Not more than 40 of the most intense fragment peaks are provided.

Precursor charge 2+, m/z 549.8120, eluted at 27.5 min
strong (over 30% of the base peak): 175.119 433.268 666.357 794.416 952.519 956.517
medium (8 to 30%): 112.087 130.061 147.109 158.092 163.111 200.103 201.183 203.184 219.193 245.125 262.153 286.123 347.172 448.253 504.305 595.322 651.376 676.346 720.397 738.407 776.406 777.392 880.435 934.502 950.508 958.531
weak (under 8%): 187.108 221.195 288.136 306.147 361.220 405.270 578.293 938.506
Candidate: (itraq8)-QAFSVSR, 99%
PTMs: an iTRAQ 8-plex tag on the N-terminus
Monoisotopic mass: 1097.6136 Da
Precursor mass error: -3.8 ppm
Matched intensity: 48%
Bond coverage: 6 of 6
Protein match: All-trans-retinol 13,14-reductase (RETSAT, A0A452DUL4)
Position in protein: 56-62
Measured neutral mass: 1097.609 Da
Order not shown by the fragments: none
Annotated peaks: y1 (175.119); y6 (666.357); b1 (433.268); b2 (504.305); y5 (595.322); y2-NH3 (245.125); y4 (448.253); y1-NH3 (158.092); y2 (262.153); b4 (738.407); b4-H2O (720.397); b3 (651.376); immonium R-NH3 (112.087); y3 (361.220); internal-AFS-H2O (288.136); internal-AFS (306.147); y5-NH3 (578.293); a1 (405.270); internal-SV (187.108)

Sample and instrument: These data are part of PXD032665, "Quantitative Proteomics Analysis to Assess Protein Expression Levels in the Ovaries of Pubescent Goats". The specimen is from Capra hircus. Sample conditions: strain: Anhui white goat; material: ovary; itraq mix: prepubertal and pubertal ovaries. Protein digestion was performed with trypsin. MS/MS acquired on Q Exactive HF.